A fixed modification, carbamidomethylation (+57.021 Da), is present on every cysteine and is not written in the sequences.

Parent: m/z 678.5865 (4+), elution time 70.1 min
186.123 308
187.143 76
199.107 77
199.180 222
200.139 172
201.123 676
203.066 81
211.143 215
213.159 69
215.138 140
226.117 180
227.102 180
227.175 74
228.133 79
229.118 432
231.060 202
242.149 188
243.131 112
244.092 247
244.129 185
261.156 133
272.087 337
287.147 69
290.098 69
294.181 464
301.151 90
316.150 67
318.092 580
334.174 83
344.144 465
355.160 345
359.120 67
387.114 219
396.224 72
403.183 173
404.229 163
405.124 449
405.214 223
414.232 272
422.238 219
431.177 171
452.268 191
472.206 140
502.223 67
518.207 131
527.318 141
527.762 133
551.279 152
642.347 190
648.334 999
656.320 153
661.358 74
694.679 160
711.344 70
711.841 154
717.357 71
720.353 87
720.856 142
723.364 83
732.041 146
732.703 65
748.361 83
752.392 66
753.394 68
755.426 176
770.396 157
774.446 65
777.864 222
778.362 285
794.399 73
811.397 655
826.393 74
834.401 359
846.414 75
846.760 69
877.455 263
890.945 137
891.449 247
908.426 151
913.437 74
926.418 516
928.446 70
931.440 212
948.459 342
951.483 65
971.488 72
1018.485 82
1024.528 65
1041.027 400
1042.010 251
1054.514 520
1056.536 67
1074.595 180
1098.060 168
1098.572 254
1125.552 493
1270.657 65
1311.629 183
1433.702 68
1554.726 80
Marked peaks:
y2 +FK 294.181
y3 +Q 422.238
y4 +E 551.279
y5 +P 648.334
y6 +Y 811.397
y7 +D 926.418
y8 +K 1054.514
y8++ 527.762
y9 +A 1125.552
y10 +W 1311.629
y10++ 656.320
y11++ +Q 720.353
y12 +D 1554.726
y12++ 777.864
y13++ +L 834.401
y14++ +L 890.945
y15++ +D 948.459
y17++ +GK 1041.027
y18+++ +L 732.041
y21+++ +DDI 846.414
b3 +SSD 290.098
b4 +D 405.124
b5 +I 518.207
b9 931.440
y3-H2O 404.229
y3-NH3 405.214
y11-H2O++ 711.344
y11-NH3++ 711.841
b3-H2O 272.087
b4-H2O 387.114
GK internal 186.123
PE-CO internal 199.107
IL-CO internal 199.180
AK internal 200.139
DI-CO internal 201.123
SD internal 203.066
PE internal 227.102
IL internal 227.175
DI internal 229.118
DD internal 231.060
DQ internal 244.092
KD internal 244.129
GKD internal 301.151
SDD internal 318.092
DDI internal 344.144
PEQ internal 355.160
LGKD internal 414.232
SDDI internal 431.177
y11++ isotope 720.856
y12++ isotope 778.362
y14++ isotope 891.449
What it could be:
* SSDDILGKDLLDQWAKDYPEQFK: 99%
Molecular formula: C122H183N29O41
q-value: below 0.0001
Stretches of unproven order: G7-K8, F22-K23

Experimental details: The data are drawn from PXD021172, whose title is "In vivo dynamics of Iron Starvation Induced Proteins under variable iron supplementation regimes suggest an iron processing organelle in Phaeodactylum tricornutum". Species: Phaeodactylum tricornutum. Proteins were proteolysed with trypsin. The peptides were measured on Q Exactive Plus.